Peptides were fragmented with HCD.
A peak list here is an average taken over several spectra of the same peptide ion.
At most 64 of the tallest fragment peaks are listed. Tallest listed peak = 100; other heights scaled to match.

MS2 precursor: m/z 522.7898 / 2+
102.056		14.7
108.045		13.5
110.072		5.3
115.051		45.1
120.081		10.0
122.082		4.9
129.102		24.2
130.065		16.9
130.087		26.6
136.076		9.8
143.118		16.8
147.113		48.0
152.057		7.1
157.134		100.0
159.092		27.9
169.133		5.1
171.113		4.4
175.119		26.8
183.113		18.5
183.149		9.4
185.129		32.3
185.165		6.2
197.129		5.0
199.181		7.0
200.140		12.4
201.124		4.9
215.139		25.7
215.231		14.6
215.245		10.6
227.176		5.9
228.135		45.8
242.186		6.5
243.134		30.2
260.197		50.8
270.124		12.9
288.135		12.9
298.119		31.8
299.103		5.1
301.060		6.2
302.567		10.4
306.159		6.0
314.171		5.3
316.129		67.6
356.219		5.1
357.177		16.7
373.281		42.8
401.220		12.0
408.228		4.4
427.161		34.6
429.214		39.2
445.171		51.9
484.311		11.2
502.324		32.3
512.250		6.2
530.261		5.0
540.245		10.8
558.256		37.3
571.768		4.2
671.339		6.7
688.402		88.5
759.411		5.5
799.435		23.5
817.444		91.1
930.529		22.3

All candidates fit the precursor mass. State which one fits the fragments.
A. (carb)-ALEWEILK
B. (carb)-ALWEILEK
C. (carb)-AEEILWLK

(carb)-ALEWEILK, option A. Matched b and y ions: 10 for A, 6 for B and 4 for C.

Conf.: 99%
Identified fragments:
ion	m/z
y1	147.113
y2	260.197
y3	373.281
y4	502.324
y5	688.402
y6	817.444
y7	930.529
b1	115.051
b2	228.135
b3	357.177
y1-H2O	129.102
y1-NH3	130.087
y2-H2O	242.186
y4-H2O	484.311
y6-H2O	799.435
a2	200.140
internal IL-CO	199.181
internal LE-CO	215.139
internal IL	227.176
internal LE	243.134
internal EW-CO	288.135
internal EW-H2O	298.119
internal EW	316.129
internal EIL	356.219
internal EWE-H2O	427.161
internal LEW	429.214
internal EWE	445.171
internal LEWE	558.256
immonium E	102.056
immonium W	159.092